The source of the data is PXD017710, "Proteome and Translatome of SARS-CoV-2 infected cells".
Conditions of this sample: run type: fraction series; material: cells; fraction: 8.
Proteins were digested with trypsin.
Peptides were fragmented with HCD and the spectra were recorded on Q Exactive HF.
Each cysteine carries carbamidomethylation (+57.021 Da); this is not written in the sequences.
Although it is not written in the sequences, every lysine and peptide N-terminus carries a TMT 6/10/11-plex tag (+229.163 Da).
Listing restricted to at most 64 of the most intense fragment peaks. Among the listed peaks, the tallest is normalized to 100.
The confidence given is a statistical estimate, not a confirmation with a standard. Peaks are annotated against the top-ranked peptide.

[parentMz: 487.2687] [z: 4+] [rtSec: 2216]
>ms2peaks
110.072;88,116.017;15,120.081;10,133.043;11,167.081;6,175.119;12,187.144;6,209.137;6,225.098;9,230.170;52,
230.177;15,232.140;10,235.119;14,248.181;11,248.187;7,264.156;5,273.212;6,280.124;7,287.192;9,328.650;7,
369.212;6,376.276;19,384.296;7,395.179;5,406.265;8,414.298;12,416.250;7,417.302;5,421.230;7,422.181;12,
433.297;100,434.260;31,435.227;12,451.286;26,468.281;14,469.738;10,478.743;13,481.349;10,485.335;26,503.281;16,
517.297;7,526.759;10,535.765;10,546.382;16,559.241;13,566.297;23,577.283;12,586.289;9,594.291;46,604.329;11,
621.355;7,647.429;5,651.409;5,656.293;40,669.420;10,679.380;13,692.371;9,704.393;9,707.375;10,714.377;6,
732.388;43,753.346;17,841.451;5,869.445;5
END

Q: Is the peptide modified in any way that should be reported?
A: No, there is none to report.

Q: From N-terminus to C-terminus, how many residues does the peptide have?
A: Peptide length = 13 residues.

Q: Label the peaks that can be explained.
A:
376.276,y1 +K
433.297,y2 +G
546.382,y3 +L
647.429,y4 +T
416.250,b1 +W
517.297,b2 +T
604.329,b3 +S
732.388,b4 +Q
869.445,b5 +H
435.227,b5(2+)
478.743,b6(2+) +S
535.765,b7(2+) +N
586.289,b8(2+) +T
714.377,b4-H2O
469.738,b6-H2O(2+)
526.759,b7-H2O(2+)
577.283,b8-H2O(2+)
704.393,a4
841.451,a5
110.072,immonium H
230.170,intact tag

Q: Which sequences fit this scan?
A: WTSQHSNTQTLGK
Posterior probability: 0.99
Looks chimeric with: GFCLPPHCSR/3 at m/z 487.24, with y1 175.119, y3 422.181, b2 434.260, y4 559.241, b3 594.291, y5 656.293, b4 707.375, y6 753.346